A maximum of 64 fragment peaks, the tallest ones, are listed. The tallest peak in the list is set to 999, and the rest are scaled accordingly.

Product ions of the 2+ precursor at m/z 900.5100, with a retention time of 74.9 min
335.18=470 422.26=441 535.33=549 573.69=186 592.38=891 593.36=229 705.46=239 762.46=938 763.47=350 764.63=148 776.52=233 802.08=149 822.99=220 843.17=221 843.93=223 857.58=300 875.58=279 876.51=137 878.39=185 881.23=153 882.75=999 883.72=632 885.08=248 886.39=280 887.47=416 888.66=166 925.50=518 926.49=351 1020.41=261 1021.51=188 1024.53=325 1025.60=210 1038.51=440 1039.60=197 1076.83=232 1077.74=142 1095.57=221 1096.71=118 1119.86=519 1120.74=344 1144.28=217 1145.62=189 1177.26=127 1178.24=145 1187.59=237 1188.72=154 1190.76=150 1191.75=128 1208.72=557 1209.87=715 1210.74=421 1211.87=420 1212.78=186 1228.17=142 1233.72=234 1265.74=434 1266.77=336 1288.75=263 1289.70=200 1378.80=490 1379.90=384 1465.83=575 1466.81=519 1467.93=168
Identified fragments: 335.18 = y3; 422.26 = y4; 535.33 = y5; 592.38 = y6; 593.36 = y6 isotope; 705.46 = y7; 762.46 = y8; 763.47 = y8 isotope; 776.52 = b7; 875.58 = b8; 876.51 = b8 isotope; 925.50 = y9; 926.49 = y9 isotope; 1024.53 = y10; 1025.60 = y10 isotope; 1038.51 = b9; 1039.60 = b9 isotope; 1095.57 = b10; 1096.71 = b10 isotope; 1187.59 = y11; 1188.72 = y11 isotope; 1190.76 = b11-H2O; 1191.75 = b11-H2O isotope; 1208.72 = b11; 1265.74 = b12; 1266.77 = b12 isotope; 1288.75 = y12; 1289.70 = y12 isotope; 1378.80 = b13; 1379.90 = b13 isotope; 1465.83 = b14; 1466.81 = b14 isotope
Matches:
1. VVISLTYVYGIGLSTSK: 0.99
Modified residues: none
Elemental formula: C84H138N18O25
Mass error: -1.4 ppm
Matched intensity: 56%
Bonds covered: 10 of 16
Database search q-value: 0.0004
Protein: Small ribosomal subunit protein uS13 (rpsM, P66390)
Position in protein: 15-31
Observed mass: 1799.005 Da
Order not fixed by the main ion series: V1-L5, T15-K17

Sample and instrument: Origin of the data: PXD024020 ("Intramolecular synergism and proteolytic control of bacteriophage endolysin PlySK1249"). Species listed for the study: Streptococcus agalactiae FSL S3-026 and Streptococcus dysgalactiae subsp. equisimilis SK1249. Protease for the digest: trypsin. Low-resolution MS/MS; allow 0.5 m/z on fragment masses.